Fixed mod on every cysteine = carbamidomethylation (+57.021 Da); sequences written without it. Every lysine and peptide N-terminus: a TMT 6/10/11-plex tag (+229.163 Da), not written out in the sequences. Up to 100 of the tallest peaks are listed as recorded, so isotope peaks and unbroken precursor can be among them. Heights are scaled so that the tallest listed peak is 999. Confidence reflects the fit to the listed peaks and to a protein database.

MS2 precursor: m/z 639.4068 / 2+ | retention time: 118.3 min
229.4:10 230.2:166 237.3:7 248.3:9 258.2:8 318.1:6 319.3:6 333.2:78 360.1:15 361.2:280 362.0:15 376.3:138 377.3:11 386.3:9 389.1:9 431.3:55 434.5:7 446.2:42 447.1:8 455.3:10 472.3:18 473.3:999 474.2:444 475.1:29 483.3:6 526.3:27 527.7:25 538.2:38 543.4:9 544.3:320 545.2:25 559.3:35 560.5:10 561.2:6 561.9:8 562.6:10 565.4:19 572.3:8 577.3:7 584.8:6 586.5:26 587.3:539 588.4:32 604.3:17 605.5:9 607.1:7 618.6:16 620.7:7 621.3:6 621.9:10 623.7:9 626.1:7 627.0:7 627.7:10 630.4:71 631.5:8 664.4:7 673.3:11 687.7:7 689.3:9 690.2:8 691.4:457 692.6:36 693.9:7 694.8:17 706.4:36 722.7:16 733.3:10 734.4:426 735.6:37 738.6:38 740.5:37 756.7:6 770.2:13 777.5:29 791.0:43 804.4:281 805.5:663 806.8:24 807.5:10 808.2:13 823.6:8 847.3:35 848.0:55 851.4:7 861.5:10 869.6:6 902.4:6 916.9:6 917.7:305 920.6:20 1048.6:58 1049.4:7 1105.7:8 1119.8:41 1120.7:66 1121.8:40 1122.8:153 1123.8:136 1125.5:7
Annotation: a1 333.2, b1 361.2, y1 376.3, y1 iso1 377.3, a2 446.2, y2 473.3, y3-H2O 526.3, y3 544.3, y3 iso1 545.2, a3 559.3, b3 587.3, b3 iso1 588.4, parent-H2O++ 630.4, y4 691.4, a4 706.4, b4 734.4, b4 iso1 735.6, a5 777.5, y5 804.4, b5 805.5, y6 917.7
Ranking: {"MLLFAPK": "99%"}
Modified residues: only the fixed ones | Error: +0.6 ppm | Cleavages seen: 6 of 6 | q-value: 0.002 | Protein: DNA-directed RNA polymerase I subunit RPA43 (PAPYR_10513, A0ABQ8U8G3) | Residues: 80-86 | Taxon: Paratrimastix pyriformis | Precursor neutral mass: 1276.799 Da

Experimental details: In terms of species, the sample is from Paratrimastix pyriformis. The sample: material: cells; tmt channels: differential centrifugation subcellular fractions (LOPIT). The digestion used trypsin. For these measurements the instrument was Orbitrap Fusion and fragmentation was done by CID. Expect fragment mass errors of up to 0.5 m/z.